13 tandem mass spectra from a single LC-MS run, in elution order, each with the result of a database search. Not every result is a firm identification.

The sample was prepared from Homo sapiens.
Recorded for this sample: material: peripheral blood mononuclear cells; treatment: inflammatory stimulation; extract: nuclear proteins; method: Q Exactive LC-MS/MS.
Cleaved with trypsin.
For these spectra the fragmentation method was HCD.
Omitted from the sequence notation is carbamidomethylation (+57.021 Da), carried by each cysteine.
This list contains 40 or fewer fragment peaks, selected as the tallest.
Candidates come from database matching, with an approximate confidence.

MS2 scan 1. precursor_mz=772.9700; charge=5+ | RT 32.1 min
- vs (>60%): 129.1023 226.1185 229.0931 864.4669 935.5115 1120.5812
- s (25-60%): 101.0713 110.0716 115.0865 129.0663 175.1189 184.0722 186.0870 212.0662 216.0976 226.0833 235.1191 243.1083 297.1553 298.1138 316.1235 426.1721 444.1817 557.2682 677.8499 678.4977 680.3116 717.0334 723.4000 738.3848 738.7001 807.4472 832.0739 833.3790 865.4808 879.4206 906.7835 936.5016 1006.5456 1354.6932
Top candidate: NNSQIASGQN(deam)QPQAAAGSHQLSMGQPHNAAGPSPHTLR
ID confidence: 0.25
Not ruled out: NNSQIASGQNQPQ(deam)AAAGSHQLSMGQPHNAAGPSPHTLR (confidence 0.15); NNSQIASGQNQ(deam)PQAAAGSHQLSMGQPHNAAGPSPHTLR (confidence 0.15); NNSQIASGQ(deam)NQPQAAAGSHQLSMGQPHNAAGPSPHTLR (confidence 0.15)
These differ only in where the modification sits.
Peaks accounted for (first sequence): y1 (175.1189), y7 (807.4472), y8 (864.4669), y9 (935.5115), y10 (1006.5456), y11 (1120.5812), y13 (1354.6932), y13(2+) (677.8499), y17(2+) (879.4206), y27(3+) (906.7835), b2 (229.0931), b3 (316.1235), b4 (444.1817), b5 (557.2682), b2-NH3 (212.0662), b3-H2O (298.1138), b4-H2O (426.1721), internal AG (129.0663), internal GQ (186.0870), internal SQ (216.0976), internal QP (226.1185), internal PH (235.1191), internal PQA (297.1553), Q immonium (101.0713), H immonium (110.0716)

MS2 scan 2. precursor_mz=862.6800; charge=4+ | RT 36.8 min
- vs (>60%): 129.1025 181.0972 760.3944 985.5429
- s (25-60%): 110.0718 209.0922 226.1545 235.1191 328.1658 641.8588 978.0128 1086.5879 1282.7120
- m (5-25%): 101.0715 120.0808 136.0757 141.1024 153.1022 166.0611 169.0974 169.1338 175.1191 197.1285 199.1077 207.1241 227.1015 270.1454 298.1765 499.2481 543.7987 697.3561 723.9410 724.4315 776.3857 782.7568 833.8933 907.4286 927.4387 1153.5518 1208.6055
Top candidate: (ac)-M(ox)TPFPATSAAPEPHPSTSTAQPVTPKPTSQATR
ID confidence: 0.60
Peaks accounted for: y1 (175.1191), y7 (760.3944), y9 (985.5429), y10 (1086.5879), y10(2+) (543.7987), y12 (1282.7120), y12(2+) (641.8588), y19(2+) (978.0128), b2-CH4SO (227.1015), internal PAT (270.1454), internal PVT (298.1765), internal PATSAA (499.2481), Q immonium (101.0715), H immonium (110.0718), F immonium (120.0808)

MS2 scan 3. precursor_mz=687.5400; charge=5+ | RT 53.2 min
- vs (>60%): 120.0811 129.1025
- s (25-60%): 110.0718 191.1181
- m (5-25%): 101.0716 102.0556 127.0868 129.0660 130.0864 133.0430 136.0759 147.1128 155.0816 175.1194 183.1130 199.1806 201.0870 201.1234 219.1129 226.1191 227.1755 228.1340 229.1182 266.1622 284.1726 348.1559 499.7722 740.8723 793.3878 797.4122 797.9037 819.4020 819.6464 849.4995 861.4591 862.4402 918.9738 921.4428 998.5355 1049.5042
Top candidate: FAEVECLAESHQHLSKESMAGN(deam)KPANAVLHK
ID confidence: 0.25
Not ruled out: FAEVECLAESHQHLSKESMAGNKPANAVLHK via the M+1 peak (confidence 0.20); FAEVECLAESHQ(deam)HLSKESMAGNKPANAVLHK (confidence 0.15)
Peaks accounted for (first sequence): y1 (147.1128), y2 (284.1726), y8 (849.4995), y24(3+) (862.4402), b2 (219.1129), b3 (348.1559), y1-H2O (129.1025), y1-NH3 (130.0864), y2-H2O (266.1622), a2 (191.1181), Q immonium (101.0716), E immonium (102.0556), H immonium (110.0718), F immonium (120.0811), C(cam) immonium (133.0430)

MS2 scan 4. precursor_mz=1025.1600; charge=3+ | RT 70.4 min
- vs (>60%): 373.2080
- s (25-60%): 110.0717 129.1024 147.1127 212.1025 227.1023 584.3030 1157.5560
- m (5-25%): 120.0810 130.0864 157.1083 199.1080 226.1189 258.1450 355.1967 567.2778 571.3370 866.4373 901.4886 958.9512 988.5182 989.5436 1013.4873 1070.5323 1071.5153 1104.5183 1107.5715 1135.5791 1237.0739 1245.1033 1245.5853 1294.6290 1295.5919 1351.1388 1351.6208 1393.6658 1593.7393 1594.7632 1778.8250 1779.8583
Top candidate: RPFAVTTQSFGSNAEGQHSGFGPQPNPEK via the M+1 peak
ID confidence: 0.85
Chemical formula: C134H198N40O44
Peaks accounted for: y1 (147.1127), y3 (373.2080), y5 (584.3030), y8 (866.4373), y9 (1013.4873), y10 (1070.5323), y11 (1157.5560), y12 (1294.6290), b5 (571.3370), b8 (901.4886), b9 (988.5182), b10 (1135.5791), b13 (1393.6658), b15 (1593.7393), b17 (1778.8250), b24(2+) (1245.1033), y1-H2O (129.1024), y1-NH3 (130.0864), y2-H2O (258.1450), y3-H2O (355.1967), y5-NH3 (567.2778), internal PE-CO (199.1080), internal PN (212.1025), internal PQ (226.1189), internal PE (227.1023), H immonium (110.0717), F immonium (120.0810)

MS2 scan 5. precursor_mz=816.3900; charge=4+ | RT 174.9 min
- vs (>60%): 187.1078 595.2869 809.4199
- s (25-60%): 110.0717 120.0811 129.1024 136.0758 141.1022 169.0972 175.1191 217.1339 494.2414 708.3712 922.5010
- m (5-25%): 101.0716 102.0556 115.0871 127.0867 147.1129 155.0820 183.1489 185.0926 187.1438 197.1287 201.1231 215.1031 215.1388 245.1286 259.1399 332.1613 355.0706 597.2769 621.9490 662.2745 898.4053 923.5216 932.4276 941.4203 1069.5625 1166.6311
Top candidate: DVPAYSQDTFKVHYENN(deam)SPFLTITSMTR
ID confidence: 0.35
Not ruled out: DVPAYSQDTFKVHYEN(deam)NSPFLTITSMTR (confidence 0.35); DVPAYSQ(deam)DTFKVHYENNSPFLTITSMTR (confidence 0.15)
These differ only in where the modification sits.
Peaks accounted for (first sequence): y1 (175.1191), y4 (494.2414), y5 (595.2869), y6 (708.3712), y7 (809.4199), y8 (922.5010), y9 (1069.5625), y10 (1166.6311), b2 (215.1031), y2-NH3 (259.1399), a2 (187.1078), internal PA-CO (141.1022), internal PA (169.0972), internal SP (185.0926), internal LT-CO (187.1438), internal VP (197.1287), internal LT (215.1388), internal PF-CO (217.1339), internal PF (245.1286), internal PAY (332.1613), internal PAYSQD (662.2745), Q immonium (101.0716), E immonium (102.0556), H immonium (110.0717), F immonium (120.0811), Y immonium (136.0758)

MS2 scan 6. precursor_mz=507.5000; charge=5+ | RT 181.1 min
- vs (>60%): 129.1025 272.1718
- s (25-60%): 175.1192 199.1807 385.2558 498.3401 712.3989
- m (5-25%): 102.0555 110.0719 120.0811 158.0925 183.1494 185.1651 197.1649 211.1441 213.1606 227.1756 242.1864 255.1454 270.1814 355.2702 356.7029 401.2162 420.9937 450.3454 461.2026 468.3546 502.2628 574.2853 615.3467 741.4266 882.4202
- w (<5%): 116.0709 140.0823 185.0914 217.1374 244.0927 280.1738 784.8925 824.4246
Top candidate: ILKLPSFELLHKEMLGGEIIPR
ID confidence: 0.90
Chemical formula: C118H197N29O30S
Peaks accounted for: y1 (175.1192), y2 (272.1718), y3 (385.2558), y4 (498.3401), y7 (741.4266), b2 (227.1756), b3 (355.2702), b4 (468.3546), y1-NH3 (158.0925), y2-NH3 (255.1454), b4-H2O (450.3454), a2 (199.1807), internal LP-CO (183.1494), internal PS (185.0914), internal LP (211.1441), internal LK (242.1864), internal GGE (244.0927), internal PSFE (461.2026), internal PSFEL (574.2853), E immonium (102.0555), H immonium (110.0719), F immonium (120.0811)

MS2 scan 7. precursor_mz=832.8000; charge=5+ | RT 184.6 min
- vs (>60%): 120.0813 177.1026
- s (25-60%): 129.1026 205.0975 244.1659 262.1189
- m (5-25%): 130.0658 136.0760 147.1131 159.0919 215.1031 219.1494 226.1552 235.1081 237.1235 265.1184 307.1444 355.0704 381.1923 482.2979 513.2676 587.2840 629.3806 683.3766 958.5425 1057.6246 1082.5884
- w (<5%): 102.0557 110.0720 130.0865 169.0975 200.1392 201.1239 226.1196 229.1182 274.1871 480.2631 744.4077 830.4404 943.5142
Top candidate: GFGFVDFNSEEDAKAAKEAMEDGEIDGNKVTLDWAKPK via the M+1 peak
ID confidence: 0.60
Peaks accounted for: y1 (147.1131), y2 (244.1659), y5 (629.3806), y6 (744.4077), y8 (958.5425), b2 (205.0975), b3 (262.1189), y1-H2O (129.1026), y1-NH3 (130.0865), y2-H2O (226.1552), a2 (177.1026), internal AK (200.1392), internal VT (201.1239), internal VD (215.1031), internal ID (229.1182), E immonium (102.0557), F immonium (120.0813), W immonium (159.0919)

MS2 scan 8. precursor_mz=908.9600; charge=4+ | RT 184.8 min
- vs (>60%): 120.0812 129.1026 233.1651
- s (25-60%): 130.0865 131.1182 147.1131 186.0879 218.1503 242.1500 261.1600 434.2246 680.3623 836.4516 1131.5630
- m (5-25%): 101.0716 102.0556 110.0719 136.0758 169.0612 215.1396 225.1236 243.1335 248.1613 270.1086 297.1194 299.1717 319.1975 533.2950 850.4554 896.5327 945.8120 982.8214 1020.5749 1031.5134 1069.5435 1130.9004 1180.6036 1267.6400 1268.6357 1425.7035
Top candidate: LQGQLEQGDDTAAERLEKVYEELRATGAAAAEAK via the M+1 peak
ID confidence: 0.55
Peaks accounted for: y1 (147.1131), y2 (218.1503), y27(3+) (945.8120), y29(3+) (1031.5134), y32(3+) (1130.9004), b2 (242.1500), b3 (299.1717), y1-H2O (129.1026), y1-NH3 (130.0865), b2-NH3 (225.1236), Q immonium (101.0716), E immonium (102.0556), Y immonium (136.0758)

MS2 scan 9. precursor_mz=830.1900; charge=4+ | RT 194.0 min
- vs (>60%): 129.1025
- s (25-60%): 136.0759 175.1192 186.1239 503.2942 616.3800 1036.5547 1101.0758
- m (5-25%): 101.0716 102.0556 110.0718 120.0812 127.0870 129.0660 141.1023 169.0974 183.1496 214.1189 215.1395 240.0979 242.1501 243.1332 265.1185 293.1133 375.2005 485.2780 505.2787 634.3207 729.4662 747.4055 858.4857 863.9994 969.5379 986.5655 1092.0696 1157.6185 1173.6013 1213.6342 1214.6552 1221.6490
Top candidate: NVKYELQQLEGSSDRILELDQELIKAER via the M+1 peak
ID confidence: 0.90
Chemical formula: C143H238N40O50
Peaks accounted for: y1 (175.1192), y3 (375.2005), y4 (503.2942), y5 (616.3800), y6 (729.4662), y8 (986.5655), y18(2+) (1036.5547), y19(2+) (1101.0758), y20(2+) (1157.6185), y21(2+) (1221.6490), b2 (214.1189), b4 (505.2787), b5 (634.3207), b6 (747.4055), y8-NH3 (969.5379), y19-H2O(2+) (1092.0696), a2 (186.1239), internal EL-CO (215.1395), internal LQ (242.1501), internal EL (243.1332), internal YE-CO (265.1185), internal YE (293.1133), Q immonium (101.0716), E immonium (102.0556), Y immonium (136.0759)

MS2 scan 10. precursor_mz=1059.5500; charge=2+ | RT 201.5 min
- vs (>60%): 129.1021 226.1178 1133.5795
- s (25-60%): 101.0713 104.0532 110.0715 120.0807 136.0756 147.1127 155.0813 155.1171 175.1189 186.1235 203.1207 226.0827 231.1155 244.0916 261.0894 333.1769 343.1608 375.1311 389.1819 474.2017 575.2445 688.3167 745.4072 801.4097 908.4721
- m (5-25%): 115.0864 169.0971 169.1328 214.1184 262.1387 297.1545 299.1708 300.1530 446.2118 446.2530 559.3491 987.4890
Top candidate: VMENVGLGALPQYGELLADK via the M+1 peak
ID confidence: 0.90
Chemical formula: C94H153N23O30S
Peaks accounted for: y1 (147.1127), y2 (262.1387), y3 (333.1769), y5 (559.3491), y7 (745.4072), y8 (908.4721), y10 (1133.5795), b2 (231.1155), b4 (474.2017), y1-H2O (129.1021), a2 (203.1207), internal GLGA (299.1708), internal GEL (300.1530), internal ENV (343.1608), internal MEN (375.1311), internal PQY (389.1819), internal PQYGE (575.2445), Q immonium (101.0713), M immonium (104.0532), Y immonium (136.0756)

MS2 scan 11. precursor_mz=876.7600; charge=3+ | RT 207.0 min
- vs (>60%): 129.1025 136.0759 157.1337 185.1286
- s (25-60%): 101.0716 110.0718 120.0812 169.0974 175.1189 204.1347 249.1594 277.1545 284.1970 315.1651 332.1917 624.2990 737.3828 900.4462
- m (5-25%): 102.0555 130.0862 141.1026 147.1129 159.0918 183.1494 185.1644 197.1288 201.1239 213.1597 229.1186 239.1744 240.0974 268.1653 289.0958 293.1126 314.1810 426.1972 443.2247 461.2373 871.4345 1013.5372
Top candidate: ALVLCQMHDFQDGVLYLYEQGK via the M+1 peak
ID confidence: 0.90
Chemical formula: C118H179N29O35S2
Peaks accounted for: y1 (147.1129), y2 (204.1347), y3 (332.1917), y4 (461.2373), y5 (624.2990), y6 (737.3828), y7 (900.4462), y8 (1013.5372), b2 (185.1286), b3 (284.1970), y1-H2O (129.1025), y1-NH3 (130.0862), y3-H2O (314.1810), y3-NH3 (315.1651), y4-H2O (443.2247), a2 (157.1337), internal LV-CO (185.1644), internal LV (213.1597), internal LY-CO (249.1594), internal LY (277.1545), internal CQ (289.0958), internal YE (293.1126), Q immonium (101.0716), E immonium (102.0555), H immonium (110.0718), F immonium (120.0812), Y immonium (136.0759)

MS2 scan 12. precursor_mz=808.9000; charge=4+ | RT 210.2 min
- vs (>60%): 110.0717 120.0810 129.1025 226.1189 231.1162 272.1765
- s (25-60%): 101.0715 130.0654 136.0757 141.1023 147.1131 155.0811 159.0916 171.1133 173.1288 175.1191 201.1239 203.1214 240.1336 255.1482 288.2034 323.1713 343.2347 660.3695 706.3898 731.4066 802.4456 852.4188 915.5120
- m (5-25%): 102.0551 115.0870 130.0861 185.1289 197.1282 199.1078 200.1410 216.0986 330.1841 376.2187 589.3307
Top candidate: MVVPTQSAQGTVIGSSPQMSGMAALAAAAAATQK via the M+1 peak
ID confidence: 0.20
Not ruled out: MVVPTQ(deam)SAQGTVIGSSPQMSGMAALAAAAAATQK (confidence 0.20); MVVPTQSAQ(deam)GTVIGSSPQMSGMAALAAAAAATQK (confidence 0.20); MVVPTQSAQGTVIGSSPQ(deam)MSGMAALAAAAAATQK (confidence 0.20)
Peaks accounted for (first sequence): y1 (147.1131), y3 (376.2187), y6 (589.3307), y7 (660.3695), y8 (731.4066), y9 (802.4456), b2 (231.1162), b3 (330.1841), y1-H2O (129.1025), y1-NH3 (130.0861), a2 (203.1214), Q immonium (101.0715)

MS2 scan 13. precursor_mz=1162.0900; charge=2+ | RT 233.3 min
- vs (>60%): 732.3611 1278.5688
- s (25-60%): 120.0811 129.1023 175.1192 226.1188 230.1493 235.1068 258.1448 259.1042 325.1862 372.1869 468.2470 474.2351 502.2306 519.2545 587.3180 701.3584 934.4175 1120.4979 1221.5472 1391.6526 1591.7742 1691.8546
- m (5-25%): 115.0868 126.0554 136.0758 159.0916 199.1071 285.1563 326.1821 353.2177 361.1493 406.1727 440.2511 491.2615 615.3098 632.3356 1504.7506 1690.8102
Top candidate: FSGNLLVSLLGTWSDTSSGGPAR via the M+1 peak
ID confidence: 0.90
Chemical formula: C102H160N28O34
Peaks accounted for: y1 (175.1192), y8 (732.3611), y10 (934.4175), y11 (1120.4979), y12 (1221.5472), y13 (1278.5688), y14 (1391.6526), y15 (1504.7506), y16 (1591.7742), b2 (235.1068), b4 (406.1727), b5 (519.2545), b6 (632.3356), b16 (1691.8546), y3-NH3 (326.1821), b5-NH3 (502.2306), b6-NH3 (615.3098), a5 (491.2615), internal GPA (226.1188), internal SGN (259.1042), internal GNL (285.1563), internal SGNL (372.1869), F immonium (120.0811), W immonium (159.0916)